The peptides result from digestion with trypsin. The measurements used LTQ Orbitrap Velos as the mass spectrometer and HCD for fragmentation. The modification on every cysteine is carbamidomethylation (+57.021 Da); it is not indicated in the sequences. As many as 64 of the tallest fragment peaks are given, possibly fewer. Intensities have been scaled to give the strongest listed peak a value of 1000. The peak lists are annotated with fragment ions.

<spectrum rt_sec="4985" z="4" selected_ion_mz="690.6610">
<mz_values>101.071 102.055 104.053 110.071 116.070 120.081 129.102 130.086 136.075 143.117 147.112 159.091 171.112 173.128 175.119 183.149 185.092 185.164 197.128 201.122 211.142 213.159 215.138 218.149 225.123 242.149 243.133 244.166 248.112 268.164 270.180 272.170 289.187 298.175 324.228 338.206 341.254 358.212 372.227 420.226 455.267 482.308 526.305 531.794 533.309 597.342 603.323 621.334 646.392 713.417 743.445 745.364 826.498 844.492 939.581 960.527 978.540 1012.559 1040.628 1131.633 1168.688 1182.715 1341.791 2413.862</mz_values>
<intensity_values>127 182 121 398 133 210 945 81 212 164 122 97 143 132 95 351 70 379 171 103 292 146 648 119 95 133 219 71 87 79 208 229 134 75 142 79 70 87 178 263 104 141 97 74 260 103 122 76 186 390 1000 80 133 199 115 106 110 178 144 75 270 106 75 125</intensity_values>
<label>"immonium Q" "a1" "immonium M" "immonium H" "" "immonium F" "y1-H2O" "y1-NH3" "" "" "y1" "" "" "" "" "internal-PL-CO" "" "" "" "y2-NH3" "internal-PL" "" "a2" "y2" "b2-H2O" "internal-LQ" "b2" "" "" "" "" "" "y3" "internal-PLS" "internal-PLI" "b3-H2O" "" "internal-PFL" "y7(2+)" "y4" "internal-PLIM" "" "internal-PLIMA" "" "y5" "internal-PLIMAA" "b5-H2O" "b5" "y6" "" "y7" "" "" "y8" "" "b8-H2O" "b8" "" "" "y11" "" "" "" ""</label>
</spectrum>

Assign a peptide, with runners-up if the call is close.
ELLQHPFLKLAKPLSSLTPLIMAAK, 99%

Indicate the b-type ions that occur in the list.
b2, b5 and b8.

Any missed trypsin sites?
1, after K9.

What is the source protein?
Serine/threonine-protein kinase PAK 2 (PAK2, Q13177), residues 493 to 517.